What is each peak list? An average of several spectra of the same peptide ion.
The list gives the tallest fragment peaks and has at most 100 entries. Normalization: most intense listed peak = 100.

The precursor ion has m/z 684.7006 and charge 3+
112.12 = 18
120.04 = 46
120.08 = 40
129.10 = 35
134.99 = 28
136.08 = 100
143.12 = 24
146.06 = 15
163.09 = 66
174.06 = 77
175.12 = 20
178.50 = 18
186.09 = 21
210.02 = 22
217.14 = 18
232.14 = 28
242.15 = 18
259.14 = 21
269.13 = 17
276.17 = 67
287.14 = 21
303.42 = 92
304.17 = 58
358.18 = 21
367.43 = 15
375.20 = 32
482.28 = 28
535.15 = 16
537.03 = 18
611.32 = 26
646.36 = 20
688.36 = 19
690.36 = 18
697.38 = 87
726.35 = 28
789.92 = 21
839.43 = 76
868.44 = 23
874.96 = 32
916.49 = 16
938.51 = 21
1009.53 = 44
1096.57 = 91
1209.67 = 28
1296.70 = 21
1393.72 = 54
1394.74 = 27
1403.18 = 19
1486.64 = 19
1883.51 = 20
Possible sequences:
- W[Trp->Kynurenin]LAVANPSLSAVLDEHLGR - secure, 99%
Calculated mass: 2051.0800 Da
Share of listed intensity explained: 53%
Bond coverage: 15 of 18
Protein match: Glycogen phosphorylase (glgP, P0AC86)
Residues: 473-491
Taxon: Escherichia coli
Order not shown by the fragments: W1-L2, A5-N6, H16-L17
Marked peaks:
1096.57: y10
697.38: y13^2+
839.43: y7
276.17: a2
163.09: a1
304.17: b2
1393.72: y13
1009.53: y9
375.20: b3
874.96: y17^2+
232.14: y2
482.28: y4
726.35: y6
1209.67: y11
1394.74: y13 iso1
611.32: y5
1296.70: y12
789.92: y15^2+
938.51: y8
186.09: internal AN
175.12: y1
688.36: y13-H2O^2+
242.15: internal AVA

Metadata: The analysed material came from Escherichia coli. Method used for fragmentation: HCD.